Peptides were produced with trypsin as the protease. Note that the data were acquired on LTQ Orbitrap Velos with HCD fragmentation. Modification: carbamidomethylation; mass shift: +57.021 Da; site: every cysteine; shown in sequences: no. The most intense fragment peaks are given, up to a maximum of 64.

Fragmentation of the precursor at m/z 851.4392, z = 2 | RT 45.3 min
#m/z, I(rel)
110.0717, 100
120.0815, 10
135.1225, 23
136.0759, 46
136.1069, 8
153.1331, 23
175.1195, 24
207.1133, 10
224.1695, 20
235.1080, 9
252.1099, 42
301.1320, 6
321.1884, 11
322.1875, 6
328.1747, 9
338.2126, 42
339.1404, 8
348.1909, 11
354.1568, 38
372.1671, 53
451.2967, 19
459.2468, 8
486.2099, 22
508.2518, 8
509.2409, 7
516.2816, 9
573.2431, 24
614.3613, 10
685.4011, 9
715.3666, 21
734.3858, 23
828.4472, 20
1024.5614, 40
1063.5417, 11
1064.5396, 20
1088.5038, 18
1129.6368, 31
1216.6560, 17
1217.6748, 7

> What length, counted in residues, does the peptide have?
Peptide length = 15 residues.

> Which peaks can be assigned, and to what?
{"imm(H)": 110.0717, "y1-H2O": 135.1225, "imm(Y)": 136.0759, "y1-NH3": 136.1069, "y1": 153.1331, "a2": 207.1133, "y2": 224.1695, "b2": 235.1080, "int HN": 252.1099, "int YH": 301.1320, "y3-NH3": 321.1884, "y3": 338.2126, "int HNS": 339.1404, "int AYL": 348.1909, "b3-H2O": 354.1568, "b3": 372.1671, "y4": 451.2967, "b4": 486.2099, "b9 2+": 509.2409, "int PAYLA": 516.2816, "b5": 573.2431, "y5": 614.3613, "y6": 685.4011, "y13 2+": 734.3858, "b10": 1088.5038, "y10": 1129.6368, "y11": 1216.6560}

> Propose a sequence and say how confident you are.
1. AYHNSPAYLAYINAK(+6.02) | almost certain